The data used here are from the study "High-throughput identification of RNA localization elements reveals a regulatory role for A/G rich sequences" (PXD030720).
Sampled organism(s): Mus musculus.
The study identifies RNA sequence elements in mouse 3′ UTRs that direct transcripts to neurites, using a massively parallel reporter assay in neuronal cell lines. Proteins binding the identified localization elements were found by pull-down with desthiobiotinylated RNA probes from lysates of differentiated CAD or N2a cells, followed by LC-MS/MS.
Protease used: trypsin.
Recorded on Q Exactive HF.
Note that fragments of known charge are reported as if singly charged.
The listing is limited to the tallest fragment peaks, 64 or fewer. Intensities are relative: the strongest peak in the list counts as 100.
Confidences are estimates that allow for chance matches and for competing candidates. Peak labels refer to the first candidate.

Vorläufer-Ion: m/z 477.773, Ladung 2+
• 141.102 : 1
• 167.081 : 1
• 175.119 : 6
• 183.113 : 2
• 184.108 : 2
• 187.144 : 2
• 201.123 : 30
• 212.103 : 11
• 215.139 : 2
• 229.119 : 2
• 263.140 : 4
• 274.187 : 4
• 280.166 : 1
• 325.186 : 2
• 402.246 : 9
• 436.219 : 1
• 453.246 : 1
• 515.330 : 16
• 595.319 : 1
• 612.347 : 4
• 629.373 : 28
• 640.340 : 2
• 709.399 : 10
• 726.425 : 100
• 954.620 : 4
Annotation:
  175.119 y1+
  274.187 y2+
  402.246 y3+
  515.330 y4+
  629.373 y5+
  726.425 y6+
  229.119 b2+
  612.347 y5-NH3+
  709.399 y6-NH3+
  201.123 a2+
  184.108 internal PN-CO
  212.103 internal PN
  325.186 internal LPN
  453.246 internal PNIQ
Proposed peptides:
1. DLPNIQVR [0.99]
Modified residues: none
Formula: C41H71N13O13
Explained intensity: 91%
Cleavages seen: 6 of 7
From protein: DNA (cytosine-5)-methyltransferase 1 (Dnmt1, P13864)
Location: 1441-1448
Neutral mass: 953.531 Da